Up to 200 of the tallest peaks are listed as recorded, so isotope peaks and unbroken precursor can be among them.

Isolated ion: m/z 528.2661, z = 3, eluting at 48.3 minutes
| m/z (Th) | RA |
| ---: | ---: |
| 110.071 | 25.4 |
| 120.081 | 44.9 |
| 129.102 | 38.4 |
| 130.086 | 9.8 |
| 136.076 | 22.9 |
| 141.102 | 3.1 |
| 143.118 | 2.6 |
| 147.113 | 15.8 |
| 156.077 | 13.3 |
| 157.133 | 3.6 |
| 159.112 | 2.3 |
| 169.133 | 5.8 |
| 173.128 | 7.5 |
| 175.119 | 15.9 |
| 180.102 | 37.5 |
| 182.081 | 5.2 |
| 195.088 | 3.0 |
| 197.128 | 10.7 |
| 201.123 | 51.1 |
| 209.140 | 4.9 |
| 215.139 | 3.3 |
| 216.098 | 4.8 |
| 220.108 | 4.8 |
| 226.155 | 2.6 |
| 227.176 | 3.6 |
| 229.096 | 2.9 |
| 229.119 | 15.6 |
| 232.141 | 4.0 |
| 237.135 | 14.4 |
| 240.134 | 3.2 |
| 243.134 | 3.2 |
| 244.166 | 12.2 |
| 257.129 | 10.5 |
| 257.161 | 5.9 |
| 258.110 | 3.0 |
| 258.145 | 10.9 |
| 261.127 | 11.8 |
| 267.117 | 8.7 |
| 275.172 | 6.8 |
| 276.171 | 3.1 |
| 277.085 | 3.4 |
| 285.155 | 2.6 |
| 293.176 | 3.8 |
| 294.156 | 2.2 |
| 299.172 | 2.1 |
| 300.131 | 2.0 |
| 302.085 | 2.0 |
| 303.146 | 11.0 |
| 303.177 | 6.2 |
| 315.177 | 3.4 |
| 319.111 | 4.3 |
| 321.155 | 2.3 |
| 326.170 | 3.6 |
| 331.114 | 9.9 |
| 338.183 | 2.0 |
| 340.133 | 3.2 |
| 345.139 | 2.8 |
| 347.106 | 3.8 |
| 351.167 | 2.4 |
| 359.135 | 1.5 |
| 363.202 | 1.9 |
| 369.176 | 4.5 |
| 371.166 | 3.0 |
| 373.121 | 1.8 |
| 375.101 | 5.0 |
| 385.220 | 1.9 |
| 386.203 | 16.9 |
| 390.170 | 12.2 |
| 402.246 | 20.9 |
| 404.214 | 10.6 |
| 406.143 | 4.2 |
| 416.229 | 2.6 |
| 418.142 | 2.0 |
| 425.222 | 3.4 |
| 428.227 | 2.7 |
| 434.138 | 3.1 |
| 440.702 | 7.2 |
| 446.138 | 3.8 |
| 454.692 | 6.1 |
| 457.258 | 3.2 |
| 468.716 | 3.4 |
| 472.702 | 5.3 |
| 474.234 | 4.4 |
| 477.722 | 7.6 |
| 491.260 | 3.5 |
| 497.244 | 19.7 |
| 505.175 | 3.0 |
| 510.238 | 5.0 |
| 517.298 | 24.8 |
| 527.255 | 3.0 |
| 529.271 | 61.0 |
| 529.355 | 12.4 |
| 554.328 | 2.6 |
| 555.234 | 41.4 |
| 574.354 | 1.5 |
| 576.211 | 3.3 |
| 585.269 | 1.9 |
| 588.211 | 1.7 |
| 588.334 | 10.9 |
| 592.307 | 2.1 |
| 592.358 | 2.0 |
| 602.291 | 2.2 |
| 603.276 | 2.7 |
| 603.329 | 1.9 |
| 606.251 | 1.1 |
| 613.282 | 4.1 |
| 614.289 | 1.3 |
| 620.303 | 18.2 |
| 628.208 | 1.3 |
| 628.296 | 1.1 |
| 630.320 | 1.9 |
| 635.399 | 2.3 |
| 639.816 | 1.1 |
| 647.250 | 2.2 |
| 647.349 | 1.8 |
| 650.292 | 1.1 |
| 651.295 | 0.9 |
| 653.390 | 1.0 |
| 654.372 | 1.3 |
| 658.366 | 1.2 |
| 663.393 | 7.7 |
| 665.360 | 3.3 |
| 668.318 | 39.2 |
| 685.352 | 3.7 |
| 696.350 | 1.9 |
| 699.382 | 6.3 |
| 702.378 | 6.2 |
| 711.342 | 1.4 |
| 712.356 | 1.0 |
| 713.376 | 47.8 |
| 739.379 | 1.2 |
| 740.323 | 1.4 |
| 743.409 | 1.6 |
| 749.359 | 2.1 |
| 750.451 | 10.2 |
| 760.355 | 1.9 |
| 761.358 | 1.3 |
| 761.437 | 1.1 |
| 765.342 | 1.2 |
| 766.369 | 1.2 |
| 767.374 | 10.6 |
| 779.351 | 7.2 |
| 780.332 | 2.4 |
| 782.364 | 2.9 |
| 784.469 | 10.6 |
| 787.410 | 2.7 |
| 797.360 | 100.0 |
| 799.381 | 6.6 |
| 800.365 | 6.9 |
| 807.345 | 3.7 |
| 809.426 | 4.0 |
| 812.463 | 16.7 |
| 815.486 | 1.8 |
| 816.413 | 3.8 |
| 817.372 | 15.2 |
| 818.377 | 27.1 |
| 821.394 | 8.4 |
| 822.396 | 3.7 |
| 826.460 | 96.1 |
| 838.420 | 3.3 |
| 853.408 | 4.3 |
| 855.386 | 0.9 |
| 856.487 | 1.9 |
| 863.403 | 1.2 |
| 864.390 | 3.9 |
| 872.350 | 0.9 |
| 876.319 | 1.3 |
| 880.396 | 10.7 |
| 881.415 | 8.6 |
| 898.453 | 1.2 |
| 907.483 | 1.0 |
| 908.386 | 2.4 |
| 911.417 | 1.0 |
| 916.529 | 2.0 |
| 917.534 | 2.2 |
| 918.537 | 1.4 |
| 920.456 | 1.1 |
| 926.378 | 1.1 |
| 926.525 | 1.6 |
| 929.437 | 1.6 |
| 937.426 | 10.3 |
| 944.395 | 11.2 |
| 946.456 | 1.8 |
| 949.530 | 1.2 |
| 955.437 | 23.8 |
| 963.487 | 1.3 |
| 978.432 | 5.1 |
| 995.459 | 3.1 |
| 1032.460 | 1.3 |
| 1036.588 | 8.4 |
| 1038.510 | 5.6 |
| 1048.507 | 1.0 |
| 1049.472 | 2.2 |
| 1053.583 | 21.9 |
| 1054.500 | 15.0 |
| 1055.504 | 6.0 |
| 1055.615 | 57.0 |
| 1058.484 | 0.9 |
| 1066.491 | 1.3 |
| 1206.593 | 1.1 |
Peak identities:
147.113	y1
275.172	y2
404.214	y3
517.298	y4
588.334	y5
702.378	y6
963.487	y8
276.171	b2
363.202	b3
491.260	b4
620.303	b5
767.374	b6
881.415	b7
995.459	b8
1066.491	b9
129.102	y1-H2O
130.086	y1-NH3
257.161	y2-H2O
258.145	y2-NH3
386.203	y3-H2O
685.352	y6-NH3
946.456	y8-NH3
474.234	b4-NH3
602.291	b5-H2O
603.276	b5-NH3
749.359	b6-H2O
863.403	b7-H2O
864.390	b7-NH3
978.432	b8-NH3
1049.472	b9-NH3
592.307	a5
739.379	a6
120.081	imm. F
Match: KFSQEFNNAIEQK
Chance of being right: 99%
Other possibilities: none in contention
Explained intensity: 18%
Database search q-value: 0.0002
Specificity: one end was not made by the enzyme

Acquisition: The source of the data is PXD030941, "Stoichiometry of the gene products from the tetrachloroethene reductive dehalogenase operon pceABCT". The proteins were cleaved with trypsin. Source instrument: Orbitrap Exploris 480.